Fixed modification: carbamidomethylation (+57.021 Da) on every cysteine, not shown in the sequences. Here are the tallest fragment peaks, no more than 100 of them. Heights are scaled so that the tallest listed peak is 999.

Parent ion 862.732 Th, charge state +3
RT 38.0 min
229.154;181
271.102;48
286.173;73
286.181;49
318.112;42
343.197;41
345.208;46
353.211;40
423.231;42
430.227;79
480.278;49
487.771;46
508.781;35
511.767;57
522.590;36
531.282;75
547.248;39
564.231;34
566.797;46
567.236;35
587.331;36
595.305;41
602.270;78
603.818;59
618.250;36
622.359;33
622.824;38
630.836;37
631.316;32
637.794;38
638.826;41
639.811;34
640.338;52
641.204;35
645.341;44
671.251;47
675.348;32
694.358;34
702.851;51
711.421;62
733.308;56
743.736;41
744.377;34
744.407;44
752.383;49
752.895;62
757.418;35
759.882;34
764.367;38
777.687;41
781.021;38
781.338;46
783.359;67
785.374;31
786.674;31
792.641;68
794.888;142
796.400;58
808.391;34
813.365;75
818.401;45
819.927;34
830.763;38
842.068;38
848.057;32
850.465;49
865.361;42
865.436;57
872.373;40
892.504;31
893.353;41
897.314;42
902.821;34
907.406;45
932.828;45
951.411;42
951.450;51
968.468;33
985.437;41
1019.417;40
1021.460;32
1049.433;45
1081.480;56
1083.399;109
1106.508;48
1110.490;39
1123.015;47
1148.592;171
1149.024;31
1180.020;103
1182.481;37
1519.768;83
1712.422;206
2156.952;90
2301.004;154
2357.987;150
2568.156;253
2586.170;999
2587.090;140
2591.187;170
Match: TKIKDAMICAGASGVSSCM(ox)GDSGGPL (90%)
PTMs: oxidation on M19; Formula: C103H176N30O39S4; Theoretical neutral mass: 2585.1594 Da; Share of listed intensity explained: 34%; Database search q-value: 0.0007; Protein's organism: Bos taurus; Observed mass: 2585.174 Da; Specificity: one end was not made by the enzyme; Order taken from the database: T1-C9, S13-G14, S16-M19, P25-L26
Fragment annotation: y2 (229.154) | y3 (286.173) | y4 (343.197) | y5 (430.227) | b9++ (531.282) | b10++ (566.797) | b11++ (595.305) | y7 (602.270) | b12++ (630.836) | b14++ (702.851) | b15++ (752.383) | b20++ (1021.460) | y11 (1083.399) | y12 (1182.481) | b21 (2156.952) | b23 (2301.004) | b24 (2357.987) | parent (2586.170)

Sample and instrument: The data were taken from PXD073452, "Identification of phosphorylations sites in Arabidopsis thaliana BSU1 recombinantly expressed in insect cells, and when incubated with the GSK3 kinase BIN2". This sample is of Arabidopsis thaliana origin. Peptides were generated by digestion with chymotrypsin.